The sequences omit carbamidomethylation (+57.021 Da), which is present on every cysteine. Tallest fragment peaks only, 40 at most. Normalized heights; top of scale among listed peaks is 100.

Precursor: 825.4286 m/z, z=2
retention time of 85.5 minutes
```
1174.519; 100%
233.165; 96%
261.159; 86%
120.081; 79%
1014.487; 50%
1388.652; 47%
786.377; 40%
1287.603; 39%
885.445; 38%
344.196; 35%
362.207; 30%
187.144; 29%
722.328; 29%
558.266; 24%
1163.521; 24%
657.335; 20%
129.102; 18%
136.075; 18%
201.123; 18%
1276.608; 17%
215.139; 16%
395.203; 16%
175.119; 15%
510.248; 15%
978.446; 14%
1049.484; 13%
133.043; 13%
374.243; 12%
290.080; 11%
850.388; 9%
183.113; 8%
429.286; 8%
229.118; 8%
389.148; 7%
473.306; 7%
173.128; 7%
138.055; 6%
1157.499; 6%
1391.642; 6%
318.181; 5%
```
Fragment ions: y1 +R at 175.119 | y4 +GMF at 510.248 | y6 +PD at 722.328 | y7 +Q at 850.388 | y8 +Q at 978.446 | y9 +A at 1049.484 | y10 +N at 1163.521 | y11 +L at 1276.608 | b2 +FL at 261.159 | b3 +I at 374.243 | a2 at 233.165 | Imm-F at 120.081
What it could be: {"FLILNAQQPDGMFR": "high"}
PTMs: none; Chemical formula: C75H116N20O20S; Calculated monoisotopic mass: 1648.8395 Da; Explained intensity: 39%; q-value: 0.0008; Taxon: Dicentrarchus labrax; Precursor neutral mass: 1648.843 Da; Residues whose order the peaks leave open: F1-L2, P9-D10, G11-F13
Likely co-fragmented peptide: FLTLCEVEVYGYR, charge 2, m/z 824.90; its peaks: b3 at 362.207 | y3 at 395.203 | y4 at 558.266 | y5 at 657.335 | y6 at 786.377 | y7 at 885.445 | y8 at 1014.487 | y9 at 1174.519 | y10 at 1287.603 | y11 at 1388.652

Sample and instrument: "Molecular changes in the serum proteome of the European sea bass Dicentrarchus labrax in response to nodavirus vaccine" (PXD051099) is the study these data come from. Taxon: Dicentrarchus labrax. Experimental condition: material: blood serum. Proteins were proteolysed with trypsin. Measurements were performed with Orbitrap Exploris 480 as the instrument.